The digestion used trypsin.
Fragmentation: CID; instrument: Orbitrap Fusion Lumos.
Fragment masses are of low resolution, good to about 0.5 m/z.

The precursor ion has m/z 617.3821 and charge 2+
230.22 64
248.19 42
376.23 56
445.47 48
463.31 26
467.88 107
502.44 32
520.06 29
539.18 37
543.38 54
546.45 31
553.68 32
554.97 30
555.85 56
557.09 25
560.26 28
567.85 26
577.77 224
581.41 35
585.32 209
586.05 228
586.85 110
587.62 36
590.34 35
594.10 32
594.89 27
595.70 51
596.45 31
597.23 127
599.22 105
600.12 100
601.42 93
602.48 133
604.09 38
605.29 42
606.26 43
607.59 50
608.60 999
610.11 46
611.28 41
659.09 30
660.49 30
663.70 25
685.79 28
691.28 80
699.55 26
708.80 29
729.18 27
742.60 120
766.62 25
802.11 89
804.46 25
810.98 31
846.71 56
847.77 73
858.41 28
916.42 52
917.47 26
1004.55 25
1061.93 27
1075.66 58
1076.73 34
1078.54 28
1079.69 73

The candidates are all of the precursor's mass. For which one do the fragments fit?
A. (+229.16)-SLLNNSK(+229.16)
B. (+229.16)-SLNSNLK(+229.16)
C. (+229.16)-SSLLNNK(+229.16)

It's A: (+229.16)-SLLNNSK(+229.16).

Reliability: 99%
Peaks accounted for:
608.60 precursor-H2O²⁺
691.28 y4
376.23 y1
543.38 b3
858.41 b6
560.26 y3-NH3
463.31 y2
804.46 y5